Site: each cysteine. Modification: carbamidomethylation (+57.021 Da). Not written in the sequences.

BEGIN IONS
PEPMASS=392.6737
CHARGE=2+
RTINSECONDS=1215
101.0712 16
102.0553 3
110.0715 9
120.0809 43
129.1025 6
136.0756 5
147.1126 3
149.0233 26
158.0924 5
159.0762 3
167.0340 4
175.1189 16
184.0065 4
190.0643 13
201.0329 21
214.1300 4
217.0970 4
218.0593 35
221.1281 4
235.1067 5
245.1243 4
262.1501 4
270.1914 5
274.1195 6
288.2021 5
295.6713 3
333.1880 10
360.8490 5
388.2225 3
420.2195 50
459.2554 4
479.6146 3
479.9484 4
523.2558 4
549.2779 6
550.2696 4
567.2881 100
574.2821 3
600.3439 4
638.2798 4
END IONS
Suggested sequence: GCFSASR
ID confidence: very strong
Molecular formula: C31H49N11O11S | Calculated monoisotopic mass: 783.3334 Da | Precursor mass error: -0.7 ppm | Bond coverage: 5 of 6 | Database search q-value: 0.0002 | Residues whose order the peaks leave open: G1-C2
Fragment ions: 175.1189 [y1] | 262.1501 [y2] | 333.1880 [y3] | 420.2195 [y4] | 567.2881 [y5] | 218.0593 [b2] | 158.0924 [y1-NH3] | 245.1243 [y2-NH3] | 549.2779 [y5-H2O] | 190.0643 [a2] | 159.0762 [internal SA] | 217.0970 [internal FS-H2O] | 235.1067 [internal FS] | 120.0809 [imm. F]

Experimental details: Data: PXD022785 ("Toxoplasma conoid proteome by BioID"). Sample organism: Toxoplasma gondii RH. About 2 billion tachyzoites given 150 µM biotin for 24 h, lysed in RIPA, streptavidin magnetic bead enrichment, on-bead trypsin digestion, C18 desalting; nano-UPLC C18 30-min gradient, Q Exactive DDA top-20 HCD, positive mode. Experimental condition: strain: RH Δku80 TATi; material: tachyzoites; treatment: biotin; dose: 150 µM; time: 24 h; medium: ED1 medium in human foreskin fibroblasts; extract: streptavidin pulldown. Peptides were generated by digestion with trypsin. The instrument was Q Exactive.